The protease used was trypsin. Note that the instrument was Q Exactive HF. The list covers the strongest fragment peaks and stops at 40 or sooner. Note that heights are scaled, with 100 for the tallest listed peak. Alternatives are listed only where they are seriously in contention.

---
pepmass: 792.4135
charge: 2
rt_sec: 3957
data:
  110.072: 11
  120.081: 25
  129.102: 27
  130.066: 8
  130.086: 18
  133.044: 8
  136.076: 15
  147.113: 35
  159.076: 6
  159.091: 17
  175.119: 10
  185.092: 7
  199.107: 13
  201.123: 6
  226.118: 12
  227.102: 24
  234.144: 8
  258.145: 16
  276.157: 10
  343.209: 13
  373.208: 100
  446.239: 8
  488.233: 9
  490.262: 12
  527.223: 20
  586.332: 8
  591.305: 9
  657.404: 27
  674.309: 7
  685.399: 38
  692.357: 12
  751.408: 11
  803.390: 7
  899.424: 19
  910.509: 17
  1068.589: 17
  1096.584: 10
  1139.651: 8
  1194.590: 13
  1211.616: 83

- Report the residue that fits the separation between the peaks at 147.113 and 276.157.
  The spacing comes out at 129.044. That corresponds to glutamate (E), residue mass 129.043.

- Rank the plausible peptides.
    RGTAVTVPQWDPEK: confident

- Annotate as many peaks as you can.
  129.102 y1-H2O, 130.086 y1-NH3, 147.113 y1, 159.076 internal GT, 159.091 imm W, 199.107 internal PE-CO, 201.123 internal VT, 226.118 internal PQ, 227.102 internal PE, 258.145 y2-H2O, 276.157 y2, 343.209 b7²⁺, 373.208 y3, 488.233 y4, 527.223 internal PQWD, 586.332 b6, 657.404 a7, 674.309 y5, 685.399 b7, 899.424 y7, 910.509 b9, 1068.589 a10, 1096.584 b10, 1194.590 b11-NH3, 1211.616 b11